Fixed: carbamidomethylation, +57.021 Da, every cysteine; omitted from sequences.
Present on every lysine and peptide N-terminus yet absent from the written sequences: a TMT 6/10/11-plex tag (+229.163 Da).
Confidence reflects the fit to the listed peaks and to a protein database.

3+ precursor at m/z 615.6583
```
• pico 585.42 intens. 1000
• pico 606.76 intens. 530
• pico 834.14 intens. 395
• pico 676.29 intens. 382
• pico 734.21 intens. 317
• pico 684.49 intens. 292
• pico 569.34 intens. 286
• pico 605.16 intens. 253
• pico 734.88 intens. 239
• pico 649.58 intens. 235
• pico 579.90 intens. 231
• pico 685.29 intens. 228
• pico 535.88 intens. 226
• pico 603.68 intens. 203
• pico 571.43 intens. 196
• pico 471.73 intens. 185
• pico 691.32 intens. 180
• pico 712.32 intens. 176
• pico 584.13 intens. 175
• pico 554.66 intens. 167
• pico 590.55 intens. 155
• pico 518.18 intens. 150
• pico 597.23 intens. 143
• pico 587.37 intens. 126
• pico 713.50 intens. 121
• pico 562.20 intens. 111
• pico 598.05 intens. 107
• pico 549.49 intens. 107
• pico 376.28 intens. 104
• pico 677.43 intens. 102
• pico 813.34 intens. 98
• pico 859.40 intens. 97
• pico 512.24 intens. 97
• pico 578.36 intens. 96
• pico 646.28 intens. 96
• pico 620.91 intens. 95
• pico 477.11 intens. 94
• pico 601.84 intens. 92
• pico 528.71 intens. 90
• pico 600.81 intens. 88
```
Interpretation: LDLLEEQVAGAVQAC
Chance of being right: 90%
Lower-ranked matches: none found
Elemental formula: C76[13C]4H134N19[15N]O27S | Theoretical neutral mass: 1843.9553 Da | Intensity explained: 44% | Backbone bonds with an ion: 9 of 14 | Peptide ends: one end was not made by the enzyme | Order not shown by the fragments: L1-L3, E5-Q7, Q13-A14
Peak annotations: y4 at 477.11; b7^2+ at 535.88; b3 at 571.43; b8^2+ at 585.42; y6 at 605.16; b9^2+ at 620.91; b10^2+ at 649.58; y7 at 676.29; y7 isotope at 677.43; b4 at 684.49; b12^2+ at 734.21; b14^2+ at 834.14

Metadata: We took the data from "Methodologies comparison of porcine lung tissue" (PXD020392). The sample under study is from Sus scrofa domesticus. Sample conditions: material: lung tissue; tmt mix: control and hydrogen sulfide inhalation lung samples; fraction: fraction 4. Protein digestion was performed with trypsin. Instrument = Orbitrap Fusion Lumos; fragmentation = CID. Fragment tolerance: 0.5 m/z.